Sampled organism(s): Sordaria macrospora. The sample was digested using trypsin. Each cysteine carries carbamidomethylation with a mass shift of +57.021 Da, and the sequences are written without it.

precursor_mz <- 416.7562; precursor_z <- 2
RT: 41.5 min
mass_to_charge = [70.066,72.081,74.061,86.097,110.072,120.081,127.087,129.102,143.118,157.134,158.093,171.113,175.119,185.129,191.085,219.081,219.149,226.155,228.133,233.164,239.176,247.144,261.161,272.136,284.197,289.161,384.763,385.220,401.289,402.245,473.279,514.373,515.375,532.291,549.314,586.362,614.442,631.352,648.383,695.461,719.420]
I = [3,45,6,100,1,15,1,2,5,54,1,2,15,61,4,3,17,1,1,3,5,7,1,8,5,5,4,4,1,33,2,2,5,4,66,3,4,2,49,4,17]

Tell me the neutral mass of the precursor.
831.498 Da = 2 × (m/z − 1.00728).

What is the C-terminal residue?
The residue is arginine (R).

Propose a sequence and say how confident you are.
LAVINFR, 85%

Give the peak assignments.
imm L/I: 86.097
y4: 549.314
b2: 185.129
a2: 157.134
y5: 648.383
imm V: 72.081
y6: 719.420
imm F: 120.081
y1: 175.119
int. AV-CO: 143.118
b3: 284.197
y4-NH3: 532.291
int. AV: 171.113
y5-NH3: 631.352
y1-NH3: 158.093
int. IN: 228.133

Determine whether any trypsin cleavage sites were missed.
No missed cleavages.

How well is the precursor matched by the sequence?
That is an error of +1.4 ppm, since the calculated m/z is 416.7556.

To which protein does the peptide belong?
Uncharacterized protein (SMACR_04201, A0A8S8ZL71), residues 627 to 633.

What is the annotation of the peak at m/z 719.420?
The peak at m/z 719.420 is y6: the last 6 residues (AVINFR), charge 1+.